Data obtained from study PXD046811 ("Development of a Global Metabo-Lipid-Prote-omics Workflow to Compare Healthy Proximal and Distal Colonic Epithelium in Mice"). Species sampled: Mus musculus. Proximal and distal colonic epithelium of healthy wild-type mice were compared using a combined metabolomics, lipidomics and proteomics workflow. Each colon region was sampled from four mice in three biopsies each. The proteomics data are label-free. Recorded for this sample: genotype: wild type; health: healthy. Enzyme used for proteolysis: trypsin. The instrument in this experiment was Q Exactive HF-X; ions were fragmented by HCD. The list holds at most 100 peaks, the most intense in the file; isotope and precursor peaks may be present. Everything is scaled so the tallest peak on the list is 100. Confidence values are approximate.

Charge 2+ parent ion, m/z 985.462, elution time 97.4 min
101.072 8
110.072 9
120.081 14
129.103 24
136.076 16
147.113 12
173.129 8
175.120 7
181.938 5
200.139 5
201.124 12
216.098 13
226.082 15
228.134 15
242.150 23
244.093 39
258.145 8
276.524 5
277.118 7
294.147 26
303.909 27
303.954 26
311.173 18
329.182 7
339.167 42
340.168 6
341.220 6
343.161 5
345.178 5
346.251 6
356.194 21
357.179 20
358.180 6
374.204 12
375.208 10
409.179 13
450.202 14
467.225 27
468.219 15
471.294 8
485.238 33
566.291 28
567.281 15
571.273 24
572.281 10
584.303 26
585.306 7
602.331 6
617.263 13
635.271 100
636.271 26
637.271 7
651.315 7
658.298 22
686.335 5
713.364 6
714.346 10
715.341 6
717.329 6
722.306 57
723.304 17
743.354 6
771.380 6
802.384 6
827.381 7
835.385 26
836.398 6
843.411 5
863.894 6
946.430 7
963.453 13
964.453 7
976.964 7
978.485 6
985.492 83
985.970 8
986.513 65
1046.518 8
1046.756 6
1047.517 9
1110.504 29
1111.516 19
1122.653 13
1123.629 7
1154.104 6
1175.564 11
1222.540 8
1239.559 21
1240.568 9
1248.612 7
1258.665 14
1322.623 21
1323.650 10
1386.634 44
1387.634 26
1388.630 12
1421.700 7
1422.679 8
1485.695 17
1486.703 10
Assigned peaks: 147.11 [y1], 294.15 [y2], 409.18 [y3], 635.27 [y5], 722.31 [y6], 835.39 [y7], 963.45 [y8], 1110.50 [y9], 1239.56 [y10], 1386.63 [y11], 1485.70 [y12], 743.35 [y12²⁺], 244.09 [b2], 357.18 [b3], 485.24 [b4], 584.30 [b5], 1248.61 [b10], 129.10 [y1-H2O], 277.12 [y2-NH3], 345.18 [y3-CH4SO], 571.27 [y5-CH4SO], 617.26 [y5-H2O], 946.43 [y8-NH3], 1046.52 [y9-CH4SO], 1175.56 [y10-CH4SO], 1222.54 [y10-NH3], 1322.62 [y11-CH4SO], 1421.70 [y12-CH4SO], 226.08 [b2-H2O], 339.17 [b3-H2O], 467.23 [b4-H2O], 468.22 [b4-NH3], 566.29 [b5-H2O], 567.28 [b5-NH3], 713.36 [b6-H2O], 714.35 [b6-NH3], 216.10 [a2], 329.18 [a3], 976.96 [p-NH3²⁺], 173.13 [int(LS-CO)], 200.14 [int(NL-CO)], 201.12 [int(LS)], 228.13 [int(NL)], 242.15 [int(LQ)], 341.22 [int(LQV)], 356.19 [int(NLQ)], 101.07 [imm. Q], 120.08 [imm. F], 340.17 [b3-H2O iso1], 358.18 [b3 iso1], 572.28 [y5-CH4SO iso1], 585.31 [b5 iso1], 636.27 [y5 iso1], 637.27 [y5 iso2], 723.30 [y6 iso1], 964.45 [y8 iso1], 1047.52 [y9-CH4SO iso1], 1111.52 [y9 iso1], 1240.57 [y10 iso1], 1387.63 [y11 iso1], 1388.63 [y11 iso2], 1486.70 [y12 iso1]
Call: ENLQVFEFQLSPEDM[Oxidation]K (0.99)
Modified residues: oxidation on M15
Molecular formula: C87H132N20O30S
Share of listed intensity explained: 69%
Bond coverage: 13 of 15
Protein's organism: Mus musculus
Measured neutral mass: 1968.909 Da
Order taken from the database: E1-N2, P12-E13